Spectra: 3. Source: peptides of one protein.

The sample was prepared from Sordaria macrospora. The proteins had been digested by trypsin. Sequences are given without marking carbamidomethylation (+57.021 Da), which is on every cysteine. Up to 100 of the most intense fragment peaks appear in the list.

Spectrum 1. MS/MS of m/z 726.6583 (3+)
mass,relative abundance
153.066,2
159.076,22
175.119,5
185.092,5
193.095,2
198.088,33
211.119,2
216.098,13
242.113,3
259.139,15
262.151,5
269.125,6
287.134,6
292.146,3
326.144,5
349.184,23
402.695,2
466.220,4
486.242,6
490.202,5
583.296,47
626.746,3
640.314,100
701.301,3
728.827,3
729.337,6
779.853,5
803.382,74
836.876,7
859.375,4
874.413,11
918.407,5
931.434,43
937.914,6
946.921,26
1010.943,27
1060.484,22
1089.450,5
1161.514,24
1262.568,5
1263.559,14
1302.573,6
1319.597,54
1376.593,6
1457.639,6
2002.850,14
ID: GTGAGYNTHGTTEGAYGPHSSR
Certainty: high
Peaks accounted for:
mz,ion
175.119,y1
262.151,y2
349.184,y3
486.242,y4
583.296,y5
292.146,y5(2+)
640.314,y6
803.382,y7
874.413,y8
931.434,y9
466.220,y9(2+)
1060.484,y10
1161.514,y11
1262.568,y12
1319.597,y13
728.827,y14(2+)
159.076,b2
216.098,b3
287.134,b4
859.375,b9
1302.573,y13-NH3
937.914,y18-NH3(2+)
2002.850,y20-NH3
198.088,b3-H2O
269.125,b4-H2O
326.144,b5-H2O
259.139,a4

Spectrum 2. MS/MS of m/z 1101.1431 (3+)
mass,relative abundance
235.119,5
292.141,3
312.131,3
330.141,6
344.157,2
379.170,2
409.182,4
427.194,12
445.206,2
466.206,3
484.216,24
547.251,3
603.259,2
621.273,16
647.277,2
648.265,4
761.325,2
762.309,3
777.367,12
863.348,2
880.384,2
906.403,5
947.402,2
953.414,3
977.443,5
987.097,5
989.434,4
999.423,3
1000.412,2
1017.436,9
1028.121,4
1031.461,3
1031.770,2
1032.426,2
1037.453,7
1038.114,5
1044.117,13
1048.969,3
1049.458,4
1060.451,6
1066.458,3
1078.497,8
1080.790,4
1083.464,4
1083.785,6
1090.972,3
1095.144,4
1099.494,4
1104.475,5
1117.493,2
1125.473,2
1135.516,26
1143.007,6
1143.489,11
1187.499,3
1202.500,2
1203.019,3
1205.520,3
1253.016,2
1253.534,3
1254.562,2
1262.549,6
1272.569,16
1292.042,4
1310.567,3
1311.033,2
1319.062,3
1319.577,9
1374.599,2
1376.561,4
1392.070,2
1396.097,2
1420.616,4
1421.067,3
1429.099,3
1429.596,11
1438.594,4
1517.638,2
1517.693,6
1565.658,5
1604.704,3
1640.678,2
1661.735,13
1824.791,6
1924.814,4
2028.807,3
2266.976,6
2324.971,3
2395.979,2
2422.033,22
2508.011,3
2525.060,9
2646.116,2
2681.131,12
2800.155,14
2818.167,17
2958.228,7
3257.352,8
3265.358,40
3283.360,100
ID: TAGNTGYNTHSTGNTYGSSGTHGTAEGVHGPHSS
Certainty: high
Peaks accounted for:
mz,ion
330.141,y3
427.194,y4
484.216,y5
621.273,y6
777.367,y8
906.403,y9
977.443,y10
1078.497,y11
1135.516,y12
1272.569,y13
1517.693,y16
1604.704,y17
1661.735,y18
1824.791,y19
1048.969,y22(2+)
1099.494,y23(2+)
1143.007,y24(2+)
2422.033,y25
1319.062,y27(2+)
2800.155,y28
1429.099,y29(2+)
2958.228,y30
344.157,b4
445.206,b5
880.384,b9
1017.436,b10
1104.475,b11
1205.520,b12
603.259,b12(2+)
1262.549,b13
1376.561,b14
1640.678,b16
2324.971,b24
2395.979,b25
2525.060,b26
2681.131,b28
2818.167,b29
312.131,y3-H2O
409.182,y4-H2O
466.206,y5-H2O
1117.493,y12-H2O
1254.562,y13-H2O
1090.972,y23-NH3(2+)
2266.976,y24-H2O
1202.500,y25-H2O(2+)
1203.019,y25-NH3(2+)
1253.534,y26-NH3(2+)
1310.567,y27-NH3(2+)
1392.070,y28-NH3(2+)
1420.616,y29-NH3(2+)
647.277,b7-H2O
648.265,b7-NH3
761.325,b8-H2O
762.309,b8-NH3
863.348,b9-NH3
999.423,b10-H2O
1000.412,b10-NH3
1187.499,b12-H2O
2508.011,b26-NH3
1429.596,b30-NH3(2+)
1095.144,precursor-H2O(3+)
235.119,internal PH
292.141,internal HGP
379.170,internal GPHS

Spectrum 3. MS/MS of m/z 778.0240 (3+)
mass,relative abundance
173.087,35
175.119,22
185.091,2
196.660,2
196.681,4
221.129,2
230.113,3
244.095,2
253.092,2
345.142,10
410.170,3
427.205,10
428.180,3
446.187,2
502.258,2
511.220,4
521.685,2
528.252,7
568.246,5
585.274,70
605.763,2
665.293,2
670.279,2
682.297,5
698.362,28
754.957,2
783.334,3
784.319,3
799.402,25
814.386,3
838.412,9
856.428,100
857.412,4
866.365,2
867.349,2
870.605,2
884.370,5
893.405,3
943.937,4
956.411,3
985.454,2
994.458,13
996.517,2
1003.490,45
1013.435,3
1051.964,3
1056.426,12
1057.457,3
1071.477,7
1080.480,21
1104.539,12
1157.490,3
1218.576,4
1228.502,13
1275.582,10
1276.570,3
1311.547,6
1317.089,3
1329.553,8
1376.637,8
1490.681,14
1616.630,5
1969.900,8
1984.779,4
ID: TAGN[Deamidated]TTGTHNTGNTFGTIGTHDR
Certainty: high
Peaks accounted for:
mz,ion
175.119,y1
427.205,y3
528.252,y4
585.274,y5
698.362,y6
799.402,y7
856.428,y8
1003.490,y9
502.258,y9(2+)
1104.539,y10
1218.576,y11
1275.582,y12
1376.637,y13
1490.681,y14
814.386,y15(2+)
893.405,y17(2+)
943.937,y18(2+)
994.458,y19(2+)
1051.964,y20(2+)
1080.480,y21(2+)
230.113,b3
345.142,b4
446.187,b5
956.411,b10
1057.457,b11
1228.502,b13
1329.553,b14
665.293,b14(2+)
511.220,y4-NH3
568.246,y5-NH3
838.412,y8-H2O
1969.900,y19-H2O
985.454,y19-H2O(2+)
1071.477,y21-H2O(2+)
428.180,b5-H2O
605.763,b13-H2O(2+)
1311.547,b14-H2O
1013.435,b21-NH3(2+)
253.092,internal HD

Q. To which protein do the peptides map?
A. Uncharacterized protein (SMACR_08340, A0A8S8ZIX7).

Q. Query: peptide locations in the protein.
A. TAGNTGYNTHSTGNTYGSSGTHGTAEGVHGPHSS (85-118), GTGAGYNTHGTTEGAYGPHSSR (139-160), TAGNTTGTHNTGNTFGTIGTHDR (245-267).

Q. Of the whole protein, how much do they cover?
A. Residue count: 79 covered of 370 total (21%).